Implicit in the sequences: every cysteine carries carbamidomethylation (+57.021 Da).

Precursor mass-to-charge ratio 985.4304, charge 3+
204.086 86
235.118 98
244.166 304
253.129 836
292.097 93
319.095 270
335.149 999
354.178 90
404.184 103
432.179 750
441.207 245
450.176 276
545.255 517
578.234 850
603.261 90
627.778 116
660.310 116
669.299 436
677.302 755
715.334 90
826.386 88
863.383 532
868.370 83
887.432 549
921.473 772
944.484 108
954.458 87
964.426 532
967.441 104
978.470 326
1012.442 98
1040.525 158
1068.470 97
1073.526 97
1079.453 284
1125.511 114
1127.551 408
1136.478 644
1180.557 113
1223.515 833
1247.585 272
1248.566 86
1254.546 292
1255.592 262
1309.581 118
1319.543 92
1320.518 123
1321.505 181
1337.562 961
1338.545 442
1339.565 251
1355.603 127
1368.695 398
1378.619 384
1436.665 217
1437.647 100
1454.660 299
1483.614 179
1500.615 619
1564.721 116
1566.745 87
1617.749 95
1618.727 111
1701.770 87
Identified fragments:
y(2) 335.15
y(3) 450.18
y(4) 578.23
y(5) 677.30
y(6) 863.38
y(7) 964.43
y(8) 1079.45
y(9) 1136.48
y(10) 1223.52
y(11) 1337.56
y(12) 1500.62
b(7) 826.39
b(8) 954.46
b(10) 1125.51
b(11) 1254.55
b(11)++ 627.78
b(12) 1355.60
b(13) 1454.66
b(14) 1617.75
y(10)-H2O++ 603.26
y(11)-H2O 1319.54
y(11)-NH3 1320.52
b(12)-H2O++ 669.30
b(13)-H2O 1436.67
b(13)-NH3 1437.65
Likeliest peptide: LSSQCLHQNGETVYNSGDTWVQDCR (prob. 99%)
Modifications: only the fixed ones
Matched intensity: 50%
Bond coverage: 16 of 24
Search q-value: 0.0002
Taxon: Mus musculus
Observed mass: 2953.269 Da
Residues whose order the peaks leave open: L1-H7, N9-G10, C24-R25

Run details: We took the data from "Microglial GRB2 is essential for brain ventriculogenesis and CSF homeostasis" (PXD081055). Sample origin: Mus musculus. Experimental condition: material: whole brain; genotype: wild type (Grb2 fl/fl control). Peptides were generated by digestion with trypsin. The mass spectrometer used was Q Exactive Plus, with HCD as the fragmentation method.